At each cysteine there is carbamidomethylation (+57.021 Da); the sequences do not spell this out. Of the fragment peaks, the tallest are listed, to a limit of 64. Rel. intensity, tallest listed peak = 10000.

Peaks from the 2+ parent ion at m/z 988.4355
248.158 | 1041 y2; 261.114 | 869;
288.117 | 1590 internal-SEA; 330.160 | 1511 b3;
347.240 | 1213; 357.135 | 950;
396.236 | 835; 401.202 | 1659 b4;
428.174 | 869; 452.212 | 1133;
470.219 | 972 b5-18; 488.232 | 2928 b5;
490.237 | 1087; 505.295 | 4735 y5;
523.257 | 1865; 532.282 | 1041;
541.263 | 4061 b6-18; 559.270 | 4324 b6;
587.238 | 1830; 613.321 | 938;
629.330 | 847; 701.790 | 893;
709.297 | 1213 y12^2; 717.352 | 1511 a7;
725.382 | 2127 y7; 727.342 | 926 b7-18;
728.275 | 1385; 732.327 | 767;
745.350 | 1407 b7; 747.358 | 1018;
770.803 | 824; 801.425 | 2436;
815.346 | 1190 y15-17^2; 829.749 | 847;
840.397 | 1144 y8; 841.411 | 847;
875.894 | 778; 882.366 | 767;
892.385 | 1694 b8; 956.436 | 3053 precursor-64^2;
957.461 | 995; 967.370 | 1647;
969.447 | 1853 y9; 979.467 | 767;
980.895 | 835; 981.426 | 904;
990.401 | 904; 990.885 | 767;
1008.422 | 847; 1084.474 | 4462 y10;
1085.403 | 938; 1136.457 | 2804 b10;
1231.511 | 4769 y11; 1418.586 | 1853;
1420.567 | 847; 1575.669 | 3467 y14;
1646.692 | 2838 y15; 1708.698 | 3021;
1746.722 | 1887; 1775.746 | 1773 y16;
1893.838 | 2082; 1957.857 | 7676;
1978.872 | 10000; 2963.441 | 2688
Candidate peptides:
* LSEASAWM[Oxidation]DEDGYSAVTK (secure)
Molecular formula: C84H126N20O33S; Theoretical neutral mass: 1974.8517 Da; Mass error: +2.4 ppm; Explained intensity: 49%; Backbone bonds with an ion: 12 of 17

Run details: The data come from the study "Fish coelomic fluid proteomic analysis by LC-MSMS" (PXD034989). The proteins had been digested by trypsin. Which instrument? timsTOF Pro.